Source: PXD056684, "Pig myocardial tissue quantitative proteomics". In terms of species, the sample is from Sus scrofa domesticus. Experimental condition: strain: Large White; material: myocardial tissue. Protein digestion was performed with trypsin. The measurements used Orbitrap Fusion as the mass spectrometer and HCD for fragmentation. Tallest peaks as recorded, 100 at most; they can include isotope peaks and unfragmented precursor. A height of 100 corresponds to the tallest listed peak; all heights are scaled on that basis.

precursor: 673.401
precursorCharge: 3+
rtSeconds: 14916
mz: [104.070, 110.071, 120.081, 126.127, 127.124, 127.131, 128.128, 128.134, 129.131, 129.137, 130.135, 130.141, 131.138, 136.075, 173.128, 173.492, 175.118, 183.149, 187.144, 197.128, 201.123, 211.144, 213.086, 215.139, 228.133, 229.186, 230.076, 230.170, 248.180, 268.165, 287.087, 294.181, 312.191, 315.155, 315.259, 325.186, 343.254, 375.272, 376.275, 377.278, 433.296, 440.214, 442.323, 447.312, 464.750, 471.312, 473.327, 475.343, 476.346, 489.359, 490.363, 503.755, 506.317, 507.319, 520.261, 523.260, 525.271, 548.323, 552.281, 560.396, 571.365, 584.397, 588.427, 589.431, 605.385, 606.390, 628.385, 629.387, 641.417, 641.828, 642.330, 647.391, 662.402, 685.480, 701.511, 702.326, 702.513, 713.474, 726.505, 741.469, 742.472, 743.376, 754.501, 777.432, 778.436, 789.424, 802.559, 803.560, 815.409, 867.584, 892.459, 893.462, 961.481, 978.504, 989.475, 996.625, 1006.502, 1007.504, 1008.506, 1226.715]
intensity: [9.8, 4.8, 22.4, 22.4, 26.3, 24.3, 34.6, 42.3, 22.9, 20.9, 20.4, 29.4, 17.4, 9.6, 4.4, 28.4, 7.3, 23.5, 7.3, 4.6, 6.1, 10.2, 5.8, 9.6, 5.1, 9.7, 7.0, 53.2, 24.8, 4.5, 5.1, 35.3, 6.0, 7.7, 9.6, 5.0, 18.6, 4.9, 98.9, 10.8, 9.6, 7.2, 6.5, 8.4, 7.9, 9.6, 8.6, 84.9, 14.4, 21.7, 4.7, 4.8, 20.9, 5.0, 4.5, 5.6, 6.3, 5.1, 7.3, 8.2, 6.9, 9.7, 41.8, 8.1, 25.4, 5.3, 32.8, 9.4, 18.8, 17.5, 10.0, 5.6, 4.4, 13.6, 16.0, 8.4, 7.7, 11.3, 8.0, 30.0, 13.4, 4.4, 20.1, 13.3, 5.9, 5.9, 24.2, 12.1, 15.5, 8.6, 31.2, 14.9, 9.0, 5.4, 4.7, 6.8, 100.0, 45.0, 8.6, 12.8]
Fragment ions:
| m/z | ion |
|---|---|
| 376.275 | y1 +K[TMT6plex] |
| 475.343 | y2 +V |
| 588.427 | y3 +I |
| 701.511 | y4 +L |
| 802.559 | y5 +T |
| 343.254 | b1 +[TMT6plex]-I |
| 506.317 | b2 +Y |
| 605.385 | b3 +V |
| 662.402 | b4 +G |
| 777.432 | b5 +D |
| 892.459 | b6 +D |
| 1006.502 | b7 +N |
| 989.475 | b7-NH3 |
| 315.259 | a1 |
| 978.504 | a7 |
| 294.181 | internal PLT-H2O |
| 312.191 | internal PLT |
| 325.186 | internal NPL |
| 440.214 | internal DNPL |
| 136.075 | imm(Y) |
| 230.170 | intact tag |
| 126.127 | reporter ion |
| 127.124 | reporter ion |
| 127.131 | reporter ion |
| 128.128 | reporter ion |
| 128.134 | reporter ion |
| 129.131 | reporter ion |
| 129.137 | reporter ion |
| 130.135 | reporter ion |
| 130.141 | reporter ion |
| 131.138 | reporter ion |
| 377.278 | y1 13C |
| 476.346 | y2 13C |
| 507.319 | b2 13C |
| 589.431 | y3 13C |
| 606.390 | b3 13C |
| 702.513 | y4 13C |
| 778.436 | b5 13C |
| 803.560 | y5 13C |
| 893.462 | b6 13C |
| 1007.504 | b7 13C |
| 1008.506 | b7 13C2 |
Best match: [TMT6plex]-IYVGDDNPLTLIVK[TMT6plex]
Confidence: 99%
Lower-ranked matches: -
Chemical formula: C88[13C]8H158N18[15N]2O26
Explained intensity: 62%
Bonds covered: 12 of 13
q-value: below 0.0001
Organism: Sus scrofa
Order not fixed by the main ion series: P8-L9